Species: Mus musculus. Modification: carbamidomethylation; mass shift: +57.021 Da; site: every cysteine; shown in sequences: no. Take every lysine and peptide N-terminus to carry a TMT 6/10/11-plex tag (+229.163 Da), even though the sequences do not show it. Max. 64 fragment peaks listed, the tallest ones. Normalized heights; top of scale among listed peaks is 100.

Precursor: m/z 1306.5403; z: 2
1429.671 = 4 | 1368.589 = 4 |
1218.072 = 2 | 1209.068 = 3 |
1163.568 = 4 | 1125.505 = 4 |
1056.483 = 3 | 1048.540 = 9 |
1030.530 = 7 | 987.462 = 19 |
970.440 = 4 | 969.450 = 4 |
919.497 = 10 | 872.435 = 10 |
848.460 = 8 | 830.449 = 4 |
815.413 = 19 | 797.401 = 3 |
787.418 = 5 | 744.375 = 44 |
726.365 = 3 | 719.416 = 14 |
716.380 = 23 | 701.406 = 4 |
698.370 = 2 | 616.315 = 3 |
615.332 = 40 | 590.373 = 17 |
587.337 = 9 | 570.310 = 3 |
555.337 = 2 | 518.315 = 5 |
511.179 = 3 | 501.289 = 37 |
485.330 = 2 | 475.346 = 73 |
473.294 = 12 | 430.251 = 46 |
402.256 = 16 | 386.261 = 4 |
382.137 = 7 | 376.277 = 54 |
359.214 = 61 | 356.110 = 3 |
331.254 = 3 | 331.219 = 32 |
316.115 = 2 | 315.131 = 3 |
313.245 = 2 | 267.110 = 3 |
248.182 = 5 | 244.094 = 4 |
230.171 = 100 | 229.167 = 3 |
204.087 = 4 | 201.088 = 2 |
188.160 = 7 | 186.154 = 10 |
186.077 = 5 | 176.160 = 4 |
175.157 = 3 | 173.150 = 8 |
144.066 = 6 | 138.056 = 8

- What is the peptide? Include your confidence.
  EAANEAGDS(ph)S(ph)QDEAEEDVK
Match confidence: 99%

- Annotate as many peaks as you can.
  y(1) (376.277); y(2) (475.346); y(3) (590.373); y(4) (719.416); y(5) (848.460); y(6) (919.497); y(7) (1048.540); y(8) (1163.568); b(1) (359.214); b(2) (430.251); b(3) (501.289); b(4) (615.332); b(5) (744.375); b(6) (815.413); b(7) (872.435); b(8) (987.462); y(4)-H2O (701.406); y(5)-H2O (830.449); y(7)-H2O (1030.530); b(5)-H2O (726.365); b(6)-H2O (797.401); b(8)-H2O (969.450); b(8)-NH3 (970.440); b(9)-H3PO4 (1056.483); a(1) (331.219); a(2) (402.256); a(3) (473.294); a(4) (587.337); a(5) (716.380); a(6) (787.418); internal EA (201.088); internal NE (244.094); internal ANE (315.131); internal DEA (316.115); whole tag (230.171)

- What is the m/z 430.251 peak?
  m/z 430.251 represents b(2), namely the first 2 residues (EA), charge 1+.

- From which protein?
  DNA-directed RNA polymerase III subunit RPC5 (Polr3e, Q9CZT4), residues 153 to 171.

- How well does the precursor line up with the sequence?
  The calculated m/z equals 1306.5381; accordingly, the error equals +1.6 ppm.